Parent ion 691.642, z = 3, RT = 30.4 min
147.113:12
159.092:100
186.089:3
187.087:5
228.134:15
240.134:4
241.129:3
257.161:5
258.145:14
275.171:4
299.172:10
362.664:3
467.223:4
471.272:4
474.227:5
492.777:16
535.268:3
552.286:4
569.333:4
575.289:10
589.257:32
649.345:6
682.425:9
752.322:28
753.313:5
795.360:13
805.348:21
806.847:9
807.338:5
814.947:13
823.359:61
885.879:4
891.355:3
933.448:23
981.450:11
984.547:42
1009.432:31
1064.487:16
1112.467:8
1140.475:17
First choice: TRTDDYAWMKDDNWQK - firm, 99%
Calculated mass: 2071.9058 Da
Matched intensity: 70%
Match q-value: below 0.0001
From protein: Protease II PtrB (ptrB, A0A0H3C724)
Observed mass: 2071.904 Da
Order not shown by the fragments: T1-D4
Matched peaks:
147.113:12 "y1"
159.092:100 "imm W"
186.089:3 "?"
187.087:5 "?"
228.134:15 "?"
240.134:4 "?"
241.129:3 "b2-17"
257.161:5 "y2-18"
258.145:14 "y2-17"
275.171:4 "y2"
299.172:10 "?"
362.664:3 "?"
467.223:4 "y7^2"
471.272:4 "?"
474.227:5 "b4"
492.777:16 "?"
535.268:3 "?"
552.286:4 "?"
569.333:4 "?"
575.289:10 "y4"
589.257:32 "b5"
649.345:6 "?"
682.425:9 "?"
752.322:28 "b6"
753.313:5 "?"
795.360:13 "a7"
805.348:21 "y6"
806.847:9 "b13^2"
807.338:5 "?"
814.947:13 "?"
823.359:61 "b7"
885.879:4 "?"
891.355:3 "b14-17^2"
933.448:23 "y7"
981.450:11 "?"
984.547:42 "?"
1009.432:31 "b8"
1064.487:16 "y8"
1112.467:8 "?"
1140.475:17 "b9"

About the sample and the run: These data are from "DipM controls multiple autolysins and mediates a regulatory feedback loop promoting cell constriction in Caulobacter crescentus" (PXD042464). Organism(s): Caulobacter vibrioides. Digestion of the proteins employed trypsin. Mass spectrometer Q Exactive Plus, fragmentation HCD.